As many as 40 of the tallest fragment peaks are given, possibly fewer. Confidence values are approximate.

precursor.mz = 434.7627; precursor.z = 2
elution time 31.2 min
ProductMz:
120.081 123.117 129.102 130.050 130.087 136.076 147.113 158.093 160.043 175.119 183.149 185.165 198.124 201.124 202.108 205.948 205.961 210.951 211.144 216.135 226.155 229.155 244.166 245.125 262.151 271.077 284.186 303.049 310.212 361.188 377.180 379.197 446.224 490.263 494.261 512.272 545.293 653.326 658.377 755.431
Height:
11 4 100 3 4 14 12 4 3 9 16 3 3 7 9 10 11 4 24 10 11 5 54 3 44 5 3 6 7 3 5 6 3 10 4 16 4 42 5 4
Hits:
  IPLVSDPK: 0.99
Mods: none; Elemental formula: C40H69N9O12; Theoretical neutral mass: 867.5066 Da; Error: +4.9 ppm; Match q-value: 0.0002; Cleavage: one end was not made by the enzyme; Stretches of unproven order: S5-D6
Identified fragments: 129.102 (y1-H2O), 130.087 (y1-NH3), 147.113 (y1), 183.149 (a2), 211.144 (b2), 226.155 (y2-H2O), 244.166 (y2), 310.212 (PLV internal), 446.224 (y4), 512.272 (PLVSD internal), 545.293 (y5), 658.377 (y6), 755.431 (y7)

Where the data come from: Taxon: Homo sapiens. Sample conditions: material: organoid conditioned medium; treatment: forskolin; dose: 10 µM; time: 24 h secretion after 5 days differentiation; extract: 10 kDa filtrate, endogenous peptides. Digestion of the proteins employed trypsin. The mass spectrometer used was Q Exactive HF, with HCD as the fragmentation method.